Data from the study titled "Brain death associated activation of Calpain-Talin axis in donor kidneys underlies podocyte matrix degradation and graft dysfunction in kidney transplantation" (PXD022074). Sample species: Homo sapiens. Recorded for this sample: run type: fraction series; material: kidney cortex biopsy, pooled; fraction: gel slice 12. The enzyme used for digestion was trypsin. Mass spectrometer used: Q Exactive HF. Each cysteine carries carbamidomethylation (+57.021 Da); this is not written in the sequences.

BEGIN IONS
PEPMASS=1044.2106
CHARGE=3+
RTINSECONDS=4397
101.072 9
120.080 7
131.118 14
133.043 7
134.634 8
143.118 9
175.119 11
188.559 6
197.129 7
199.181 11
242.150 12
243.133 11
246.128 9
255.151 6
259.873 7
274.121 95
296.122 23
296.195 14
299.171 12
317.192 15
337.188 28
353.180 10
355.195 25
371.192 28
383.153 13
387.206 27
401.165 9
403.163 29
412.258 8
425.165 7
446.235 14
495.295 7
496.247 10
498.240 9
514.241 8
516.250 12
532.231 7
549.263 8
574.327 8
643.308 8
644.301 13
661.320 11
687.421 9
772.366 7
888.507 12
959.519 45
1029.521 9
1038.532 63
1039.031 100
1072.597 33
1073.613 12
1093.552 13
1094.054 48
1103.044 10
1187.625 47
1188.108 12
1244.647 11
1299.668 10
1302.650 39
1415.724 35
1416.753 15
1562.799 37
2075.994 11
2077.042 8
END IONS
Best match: LCLEQLGLQPSESIFLDDLGTNLKEAAR
Reliability: confident, 99%
Mods: only the fixed ones
Share of listed intensity explained: 72%
Bond coverage: 16 of 27
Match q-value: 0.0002
Protein: Acyl-CoA dehydrogenase family member 10 (ACAD10, Q6JQN1)
Observed mass: 3129.610 Da
Annotation: immonium Q at 101.07, immonium F at 120.08, immonium C(cam) at 133.04, y1 at 175.12, int QL at 242.15, int LE at 243.13, a2 at 246.13, b2 at 274.12, int QLG at 299.17, y3 at 317.19, int LEQ-H2O at 353.18, int LEQ at 371.19, b3 at 387.21, int PSES at 401.17, int CLE at 403.16, y4 at 446.24, b4-H2O at 498.24, b4 at 516.25, y5 at 574.33, b5 at 644.30, int PSESIF at 661.32, y6 at 687.42, y9 at 959.52, y19-H2O²⁺ at 1029.52, y19²⁺ at 1038.53, y19²⁺ M+1 at 1039.03, y10 at 1072.60, y20-H2O²⁺ at 1093.55, y20-NH3²⁺ at 1094.05, y11 at 1187.63, y24-NH3²⁺ at 1299.67, y12 at 1302.65, y13 at 1415.72, y14 at 1562.80